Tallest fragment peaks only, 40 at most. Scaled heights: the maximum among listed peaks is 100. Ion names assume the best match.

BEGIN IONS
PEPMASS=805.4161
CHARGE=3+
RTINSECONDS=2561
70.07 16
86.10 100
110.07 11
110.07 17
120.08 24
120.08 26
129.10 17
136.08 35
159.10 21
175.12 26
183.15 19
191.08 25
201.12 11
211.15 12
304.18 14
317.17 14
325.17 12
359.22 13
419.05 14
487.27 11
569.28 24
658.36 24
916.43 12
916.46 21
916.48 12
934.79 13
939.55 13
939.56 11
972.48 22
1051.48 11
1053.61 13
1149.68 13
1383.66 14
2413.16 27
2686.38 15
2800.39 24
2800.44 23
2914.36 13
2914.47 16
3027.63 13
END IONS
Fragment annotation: y(6) at 569.28, y(9) at 916.46, b(6) at 658.36, b(9) at 939.55, b(11) at 1149.68, immonium P at 70.07, immonium L/I at 86.10, immonium H at 110.07, immonium Y at 136.08
Peptide call: ALVDKMPAIPLWYYAINGGHGK
Confidence: possible

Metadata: The biological source of the sample is Streptomyces globisporus. Streptomyces isolates from the rhizosphere of wild medicinal plants are screened for novel bioactive compounds, with shotgun proteomics used to support discovery and characterization. Isolates were grown in ISP-4 broth for three days and their intracellular proteins were profiled. Recorded for this sample: material: mycelium; setting: rhizosphere isolate of wild medicinal plants; medium: ISP-4 broth; time: 3 days growth; extract: intracellular proteins, tryptic digest. enzyme=trypsin. Which instrument? TripleTOF 5600.